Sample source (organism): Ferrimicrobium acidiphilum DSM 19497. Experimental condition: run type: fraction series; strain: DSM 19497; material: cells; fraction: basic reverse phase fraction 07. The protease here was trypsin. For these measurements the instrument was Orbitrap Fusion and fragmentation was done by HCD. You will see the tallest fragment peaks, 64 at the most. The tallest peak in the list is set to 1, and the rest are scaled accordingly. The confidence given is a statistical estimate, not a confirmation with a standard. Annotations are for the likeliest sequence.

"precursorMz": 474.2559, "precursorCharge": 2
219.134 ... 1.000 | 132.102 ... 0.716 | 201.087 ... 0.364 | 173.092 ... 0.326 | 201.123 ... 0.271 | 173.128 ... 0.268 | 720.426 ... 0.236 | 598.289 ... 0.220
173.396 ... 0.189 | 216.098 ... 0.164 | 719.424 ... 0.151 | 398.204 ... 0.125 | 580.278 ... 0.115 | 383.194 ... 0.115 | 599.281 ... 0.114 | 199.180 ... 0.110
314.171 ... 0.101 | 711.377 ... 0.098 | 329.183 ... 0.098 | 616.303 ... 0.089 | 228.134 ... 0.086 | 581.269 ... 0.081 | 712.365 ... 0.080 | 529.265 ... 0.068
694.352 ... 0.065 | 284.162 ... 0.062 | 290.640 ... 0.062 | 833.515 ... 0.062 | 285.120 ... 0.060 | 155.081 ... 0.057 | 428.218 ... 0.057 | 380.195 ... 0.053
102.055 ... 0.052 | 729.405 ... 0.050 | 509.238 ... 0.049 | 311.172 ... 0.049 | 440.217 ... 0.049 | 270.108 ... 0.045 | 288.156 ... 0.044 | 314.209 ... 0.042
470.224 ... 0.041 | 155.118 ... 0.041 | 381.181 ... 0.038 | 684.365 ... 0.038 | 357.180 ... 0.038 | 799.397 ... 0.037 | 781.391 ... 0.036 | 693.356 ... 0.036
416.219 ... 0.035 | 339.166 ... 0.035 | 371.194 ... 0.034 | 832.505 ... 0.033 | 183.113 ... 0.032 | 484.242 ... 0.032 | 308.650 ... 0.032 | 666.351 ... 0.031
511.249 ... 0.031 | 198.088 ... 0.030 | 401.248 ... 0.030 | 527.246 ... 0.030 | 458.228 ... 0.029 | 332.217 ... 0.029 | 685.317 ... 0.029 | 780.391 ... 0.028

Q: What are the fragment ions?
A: y(1)+ +L (132.102) | y(2)+ +S (219.134) | y(3)+ +L (332.217) | b(2)+ +AE (201.087) | b(3)+ +L (314.171) | b(4)+ +N (428.218) | b(5)+ +T (529.265) | b(6)+ +S (616.303) | y(2)-H2O+ (201.123) | y(3)-H2O+ (314.209) | y(7)-H2O+ (729.405) | b(5)-H2O+ (511.249) | b(6)-H2O+ (598.289) | b(7)-H2O+ (711.377) | b(7)-NH3+ (712.365) | b(8)-NH3+ (799.397) | a(2)+ (173.092) | internal NT-H2O (198.088) | internal NT (216.098) | internal LN (228.134) | internal SLS (288.156) | internal LNT-H2O (311.172) | internal LNT (329.183) | internal ELN-H2O (339.166) | internal ELN (357.180) | internal ELNT (458.228) | E immonium (102.055)

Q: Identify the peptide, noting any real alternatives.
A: AELNTSLSL (firm, 99%)

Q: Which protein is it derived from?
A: Periplasmic oligopeptide-binding protein (oppA, A0A0D8FXN5), residues 106 to 114.

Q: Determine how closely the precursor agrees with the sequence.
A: m/z calculated: 474.2558. Resulting error: +0.1 ppm.

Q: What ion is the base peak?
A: The signal at m/z 219.134 is annotated y(2)+: the last 2 residues (SL), charge 1+.